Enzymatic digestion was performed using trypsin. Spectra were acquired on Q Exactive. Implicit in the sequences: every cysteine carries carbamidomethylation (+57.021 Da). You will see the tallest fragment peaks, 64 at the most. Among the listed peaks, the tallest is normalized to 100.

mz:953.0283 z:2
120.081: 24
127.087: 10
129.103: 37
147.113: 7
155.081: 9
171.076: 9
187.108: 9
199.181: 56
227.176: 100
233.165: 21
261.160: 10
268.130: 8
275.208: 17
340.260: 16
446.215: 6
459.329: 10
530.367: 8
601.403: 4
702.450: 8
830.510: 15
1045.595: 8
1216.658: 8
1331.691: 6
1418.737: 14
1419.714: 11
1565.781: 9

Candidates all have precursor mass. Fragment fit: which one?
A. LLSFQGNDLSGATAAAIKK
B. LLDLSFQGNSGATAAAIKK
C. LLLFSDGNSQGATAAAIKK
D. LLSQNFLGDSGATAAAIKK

C
Count the b and y ions that match: 8 for A, 9 for B, 13 for C and 8 for D.

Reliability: 99%
Identified fragments: 227.176 (b2), 199.181 (a2), 129.103 (y1-H2O), 120.081 (F immonium), 233.165 (int. LF-CO), 275.208 (y2), 340.260 (b3), 830.510 (y9), 261.160 (int. LF), 459.329 (y4), 1565.781 (y16), 1216.658 (y13), 1045.595 (y11), 530.367 (y5), 702.450 (y7), 147.113 (y1), 1331.691 (y14), 601.403 (y6)